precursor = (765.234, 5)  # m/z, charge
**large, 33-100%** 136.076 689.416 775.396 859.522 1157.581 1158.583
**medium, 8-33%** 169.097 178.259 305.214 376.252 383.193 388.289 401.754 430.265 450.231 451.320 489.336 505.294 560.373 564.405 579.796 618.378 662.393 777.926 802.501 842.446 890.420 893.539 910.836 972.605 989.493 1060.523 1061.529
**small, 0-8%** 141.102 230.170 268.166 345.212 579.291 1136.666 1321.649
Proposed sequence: (tmtpro)-AELSEGK(tmtpro)C(cam)AELEEELK(tmtpro)TVTNNLK(tmtpro)
P(correct): 90%
PTMs: a TMTpro tag on the N-terminus, a TMTpro tag on K7, carbamidomethylation on C8, a TMTpro tag on K16 and a TMTpro tag on K23 | Formula: C141[13C]28H285N33[15N]8O54S | Theoretical neutral mass: 3821.1238 Da | Intensity explained: 17% | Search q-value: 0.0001 | Organism: Mus musculus | Observed mass: 3821.134 Da | Residues the ladder does not order: S4-K7, C8-A9, L11-V18, T19-N21
Peak assignments:
tag ion 305.214
b1 376.252
y1 451.320
b2 505.294
y2 564.405
b3 618.378
b7^2 662.393
b9^2 777.926
b10^2 842.446
y5 893.539
Probably mixed in: (tmtpro)-AIAELGIYPAVDPLDSTSR (3+), giving y4 450.231, b2 489.336, b3 560.373, b4 689.416, y7 775.396, b5 802.501, b6 859.522, y8 890.420, b7 972.605, y9 989.493, y10 1060.523, y11 1157.581

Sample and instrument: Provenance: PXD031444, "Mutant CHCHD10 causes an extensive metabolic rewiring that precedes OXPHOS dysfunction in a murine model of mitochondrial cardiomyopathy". The sample under study is from Mus musculus. enzyme=trypsin. Instrument: Orbitrap Fusion Lumos; fragmentation: HCD.